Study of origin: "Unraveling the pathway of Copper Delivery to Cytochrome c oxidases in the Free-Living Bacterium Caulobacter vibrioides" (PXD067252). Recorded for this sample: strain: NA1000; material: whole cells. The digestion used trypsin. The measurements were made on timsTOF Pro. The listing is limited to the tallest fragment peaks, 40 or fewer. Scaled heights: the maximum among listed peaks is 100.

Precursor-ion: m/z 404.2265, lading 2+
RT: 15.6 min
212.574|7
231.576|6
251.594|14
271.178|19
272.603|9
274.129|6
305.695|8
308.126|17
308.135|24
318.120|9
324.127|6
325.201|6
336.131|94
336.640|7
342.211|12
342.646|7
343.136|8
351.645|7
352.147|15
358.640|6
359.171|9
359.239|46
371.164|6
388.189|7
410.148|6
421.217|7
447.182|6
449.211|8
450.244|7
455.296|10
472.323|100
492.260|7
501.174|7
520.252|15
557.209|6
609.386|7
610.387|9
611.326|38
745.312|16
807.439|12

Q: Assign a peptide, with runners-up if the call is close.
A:
1. (pyro)-QSHLAIR	high

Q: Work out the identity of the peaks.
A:
y2-NH3 271.178
a3 308.135
b3-H2O 318.120
b3 336.131
y3-NH3 342.211
y3 359.239
a4 421.217
b4 449.211
y4-NH3 455.296
y4 472.323
b5 520.252
y5 609.386

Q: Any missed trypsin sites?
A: No, none.

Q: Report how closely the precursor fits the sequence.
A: theoretical_mz=404.2272; error=-1.8 ppm.

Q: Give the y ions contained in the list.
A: y3, y4 and y5.

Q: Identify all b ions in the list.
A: b3, b4 and b5.